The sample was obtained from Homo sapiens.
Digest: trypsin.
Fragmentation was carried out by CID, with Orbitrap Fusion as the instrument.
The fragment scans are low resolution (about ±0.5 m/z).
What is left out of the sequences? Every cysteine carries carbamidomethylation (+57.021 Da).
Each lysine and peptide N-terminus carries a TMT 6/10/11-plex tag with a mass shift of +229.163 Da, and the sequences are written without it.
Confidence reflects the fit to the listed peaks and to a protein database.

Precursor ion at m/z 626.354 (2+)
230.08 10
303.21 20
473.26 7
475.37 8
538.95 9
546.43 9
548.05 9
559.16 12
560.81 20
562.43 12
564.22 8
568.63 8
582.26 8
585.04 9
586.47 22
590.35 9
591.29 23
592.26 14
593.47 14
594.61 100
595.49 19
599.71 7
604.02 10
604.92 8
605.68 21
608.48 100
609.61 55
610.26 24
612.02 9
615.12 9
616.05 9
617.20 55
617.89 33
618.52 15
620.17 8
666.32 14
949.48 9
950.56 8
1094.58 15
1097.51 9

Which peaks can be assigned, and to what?
y(2) +QR 303.21
y(5) +PHE 666.32
b(3) +AAT 473.26
b(4) +L 586.47
b(7) +PHE 949.48
b(7)++ 475.37
precursor-H2O++ 617.20

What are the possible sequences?
AATLPHEQR (0.98)

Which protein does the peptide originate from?
Alpha- and gamma-adaptin-binding protein p34 (AAGAB, Q6PD74), residues 276 to 284.